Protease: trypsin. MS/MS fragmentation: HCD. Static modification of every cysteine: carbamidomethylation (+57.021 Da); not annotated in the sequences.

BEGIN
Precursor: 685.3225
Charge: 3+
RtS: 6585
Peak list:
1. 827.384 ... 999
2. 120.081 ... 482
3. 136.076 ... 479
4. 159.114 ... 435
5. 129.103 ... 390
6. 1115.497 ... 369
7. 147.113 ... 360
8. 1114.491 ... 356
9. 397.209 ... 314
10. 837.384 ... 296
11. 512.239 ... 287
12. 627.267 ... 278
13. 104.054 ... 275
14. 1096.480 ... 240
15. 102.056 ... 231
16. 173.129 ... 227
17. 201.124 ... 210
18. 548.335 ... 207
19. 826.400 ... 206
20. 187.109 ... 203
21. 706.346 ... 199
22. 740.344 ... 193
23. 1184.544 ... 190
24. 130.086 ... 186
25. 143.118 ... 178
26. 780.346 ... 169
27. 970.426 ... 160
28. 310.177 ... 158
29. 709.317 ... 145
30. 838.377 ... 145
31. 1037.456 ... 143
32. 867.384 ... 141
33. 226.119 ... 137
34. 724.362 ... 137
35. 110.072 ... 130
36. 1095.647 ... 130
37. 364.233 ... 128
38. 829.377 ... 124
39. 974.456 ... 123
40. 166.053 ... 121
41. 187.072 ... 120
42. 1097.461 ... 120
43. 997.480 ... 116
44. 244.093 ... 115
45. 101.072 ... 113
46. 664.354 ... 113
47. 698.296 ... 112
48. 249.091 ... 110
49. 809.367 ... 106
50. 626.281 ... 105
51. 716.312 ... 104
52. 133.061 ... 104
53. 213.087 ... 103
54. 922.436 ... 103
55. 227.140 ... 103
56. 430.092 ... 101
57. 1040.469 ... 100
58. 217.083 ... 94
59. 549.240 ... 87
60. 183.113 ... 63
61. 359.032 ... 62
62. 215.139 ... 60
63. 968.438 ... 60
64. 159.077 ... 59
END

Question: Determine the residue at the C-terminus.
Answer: Lysine, symbol K.

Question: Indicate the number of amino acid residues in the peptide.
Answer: Length: 19 residues.

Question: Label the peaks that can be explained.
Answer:
147.113 → y1 +K
310.177 → y2 +Y
397.209 → y3 +S
512.239 → y4 +N[Deamidated]
627.267 → y5 +D
740.344 → y6 +L
827.384 → y7 +S
997.480 → y9 +GI
709.317 → y13²⁺
364.233 → b3 +IIH
724.362 → b7
970.426 → b9 +MD
1114.491 → b11 +SG
829.377 → b16²⁺
129.103 → y1-H2O
130.086 → y1-NH3
809.367 → y7-H2O
922.436 → y8-H2O
706.346 → b7-H2O
837.384 → b8-H2O
1096.480 → b11-H2O
173.129 → IS-CO internal
183.113 → IS-H2O internal
201.124 → IS internal
217.083 → SE internal
102.056 → imm. E
104.054 → imm. M
110.072 → imm. H
136.076 → imm. Y
1115.497 → b11 M+1

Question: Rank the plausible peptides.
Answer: IIHGSESMDSGISLDN[Deamidated]SYK, confident

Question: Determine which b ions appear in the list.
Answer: b3, b7, b9, b11 and b16.

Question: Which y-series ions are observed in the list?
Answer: y1, y2, y3, y4, y5, y6, y7, y9 and y13.

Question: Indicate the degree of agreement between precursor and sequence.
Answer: The mass error is +7.1 ppm, as the calculated m/z is 685.3176.

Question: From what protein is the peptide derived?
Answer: Caspase-3 (CASP3, P42574), residues 20 to 38.